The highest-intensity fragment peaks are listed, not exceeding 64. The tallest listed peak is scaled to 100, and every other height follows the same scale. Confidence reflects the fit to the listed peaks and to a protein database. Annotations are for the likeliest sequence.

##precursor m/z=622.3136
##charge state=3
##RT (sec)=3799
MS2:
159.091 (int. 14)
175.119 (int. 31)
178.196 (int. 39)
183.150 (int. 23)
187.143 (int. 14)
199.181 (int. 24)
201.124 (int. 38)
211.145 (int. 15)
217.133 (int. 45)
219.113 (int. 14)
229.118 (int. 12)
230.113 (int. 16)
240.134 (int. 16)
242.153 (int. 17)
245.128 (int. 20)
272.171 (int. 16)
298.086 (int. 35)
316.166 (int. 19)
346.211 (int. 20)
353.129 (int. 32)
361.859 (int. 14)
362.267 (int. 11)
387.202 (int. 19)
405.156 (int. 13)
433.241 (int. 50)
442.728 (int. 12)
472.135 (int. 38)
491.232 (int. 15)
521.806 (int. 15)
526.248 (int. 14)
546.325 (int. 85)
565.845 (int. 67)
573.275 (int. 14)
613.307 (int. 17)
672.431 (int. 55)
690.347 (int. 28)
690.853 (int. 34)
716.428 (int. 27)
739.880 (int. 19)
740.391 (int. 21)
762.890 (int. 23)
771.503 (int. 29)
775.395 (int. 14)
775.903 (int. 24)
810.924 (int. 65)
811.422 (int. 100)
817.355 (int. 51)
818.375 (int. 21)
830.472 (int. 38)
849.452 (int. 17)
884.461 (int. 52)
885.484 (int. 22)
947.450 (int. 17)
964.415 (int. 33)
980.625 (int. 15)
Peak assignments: 346.211 [y3], 433.241 [y4], 546.325 [y5], 716.428 [y7], 830.472 [y8], 240.134 [b3], 573.275 [b5], 817.355 [b7], 964.415 [b8], 159.091 [W immonium]
Proposed peptide: APAWFEDFANGLLSAQK
Conf.: 99%
Alternatives: none
PTMs: none
Calculated monoisotopic mass: 1863.9155 Da
Share of listed intensity explained: 23%
Bond coverage: 9 of 16
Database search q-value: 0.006
Protein: Transmembrane protein 94 (TMEM94, Q12767)
Position in protein: 1218-1234
Species: Homo sapiens
Order not fixed by the main ion series: A1-A3, W4-F5, E6-D7, G11-L12, A15-K17

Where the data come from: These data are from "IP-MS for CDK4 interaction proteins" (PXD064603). Species of origin: Homo sapiens. HEK-293T cells transfected with Flag-CDK4 or Flag empty vector for 48 h, NP-40 lysis, Flag M2-agarose immunoprecipitation, SDS-PAGE, in-gel digestion; Orbitrap Fusion Lumos LC-MS/MS. Recorded for this sample: strain: HEK-293T; material: cells; genotype: Flag empty vector; treatment: anti-Flag immunoprecipitation; time: 48 h after transfection; extract: Flag M2-agarose pull-down, SDS-PAGE. Peptides were produced with trypsin as the protease. Recorded with HCD fragmentation (instrument: Orbitrap Fusion Lumos).